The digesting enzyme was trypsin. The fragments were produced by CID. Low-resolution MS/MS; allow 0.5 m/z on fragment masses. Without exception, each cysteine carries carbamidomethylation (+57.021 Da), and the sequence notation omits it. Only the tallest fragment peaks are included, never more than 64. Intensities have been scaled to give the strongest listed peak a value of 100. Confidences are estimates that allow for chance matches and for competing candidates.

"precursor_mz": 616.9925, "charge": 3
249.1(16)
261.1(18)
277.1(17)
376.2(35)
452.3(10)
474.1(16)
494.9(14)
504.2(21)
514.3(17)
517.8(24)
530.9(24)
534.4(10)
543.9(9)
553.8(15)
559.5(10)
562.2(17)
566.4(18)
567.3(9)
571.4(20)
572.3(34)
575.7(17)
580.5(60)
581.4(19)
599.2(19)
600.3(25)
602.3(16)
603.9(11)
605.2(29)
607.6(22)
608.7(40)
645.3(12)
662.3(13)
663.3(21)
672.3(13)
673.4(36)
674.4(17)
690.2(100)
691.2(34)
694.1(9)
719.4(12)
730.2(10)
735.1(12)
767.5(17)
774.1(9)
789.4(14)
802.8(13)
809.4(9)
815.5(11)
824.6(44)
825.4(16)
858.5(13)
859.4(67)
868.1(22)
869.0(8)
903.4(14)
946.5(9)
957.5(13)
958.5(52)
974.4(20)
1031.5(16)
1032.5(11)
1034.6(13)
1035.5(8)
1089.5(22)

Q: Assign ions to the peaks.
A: [(504.2, "y5"), (690.2, "y7"), (789.4, "y8"), (903.4, "y9"), (859.4, "y16(2+)"), (946.5, "b8"), (474.1, "b8(2+)"), (530.9, "b9(2+)"), (580.5, "b10(2+)"), (673.4, "b12(2+)"), (774.1, "b14(2+)"), (602.3, "y6-NH3"), (566.4, "b5-NH3"), (815.5, "b7-H2O"), (452.3, "y9(2+) or b4-H2O"), (802.8, "b15(2+) or y15(2+)"), (567.3, "b5-NH3+i"), (691.2, "y7+i")]

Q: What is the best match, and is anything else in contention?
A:
1. MIKPLSYLNVADNSGAR (high)

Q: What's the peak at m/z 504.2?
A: m/z 504.2 is y5: the last 5 residues (NSGAR), charge 1+.

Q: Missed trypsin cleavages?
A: Missed sites: 0.

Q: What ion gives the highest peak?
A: m/z 690.2 is due to y7, that is, the last 7 residues (ADNSGAR), charge 1+.